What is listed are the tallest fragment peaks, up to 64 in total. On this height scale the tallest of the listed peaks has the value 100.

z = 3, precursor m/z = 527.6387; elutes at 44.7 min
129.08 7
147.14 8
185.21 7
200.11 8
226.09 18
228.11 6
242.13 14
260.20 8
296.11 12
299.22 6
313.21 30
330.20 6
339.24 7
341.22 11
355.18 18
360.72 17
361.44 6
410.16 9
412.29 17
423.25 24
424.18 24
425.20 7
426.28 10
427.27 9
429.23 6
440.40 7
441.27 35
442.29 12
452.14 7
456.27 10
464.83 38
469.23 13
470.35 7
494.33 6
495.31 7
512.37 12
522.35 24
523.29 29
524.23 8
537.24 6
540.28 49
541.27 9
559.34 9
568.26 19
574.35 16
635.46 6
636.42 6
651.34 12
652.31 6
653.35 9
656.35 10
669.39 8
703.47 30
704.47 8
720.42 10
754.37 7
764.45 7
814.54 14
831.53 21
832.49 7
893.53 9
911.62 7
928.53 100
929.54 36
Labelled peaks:
147.14 y1
260.20 y2
574.35 y5
703.47 y6
831.53 y7
928.53 y8
464.83 y8++
200.11 b2
313.21 b3
441.27 b4
540.28 b5
653.35 b6
129.08 y1-H2O
423.25 b4-H2O
522.35 b5-H2O
523.29 b5-NH3
495.31 b9-H2O++
512.37 a5 or y9-H2O++
524.23 b5-NH3 13C
541.27 b5 13C
704.47 y6 13C
832.49 y7 13C
929.54 y8 13C
Matches:
#1 QALQVLPQENVTLK [0.99]
Calculated mass: 1579.8934 Da
Share of listed intensity explained: 56%
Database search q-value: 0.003
Measured neutral mass: 1579.894 Da
Order taken from the database: Q1-A2, N10-T12

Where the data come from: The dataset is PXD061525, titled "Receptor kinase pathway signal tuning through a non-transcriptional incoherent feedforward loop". The sample comes from Arabidopsis thaliana. Sample conditions: treatment: CLE45 peptide; material: roots; dose: 20 nM; time: 3 h treatment; extract: anti-GFP immunoprecipitate, gel lane 15-250 kDa. Cleavage enzyme: trypsin. Data were collected on Orbitrap Fusion. MS2 resolution: low (0.5 m/z tolerance).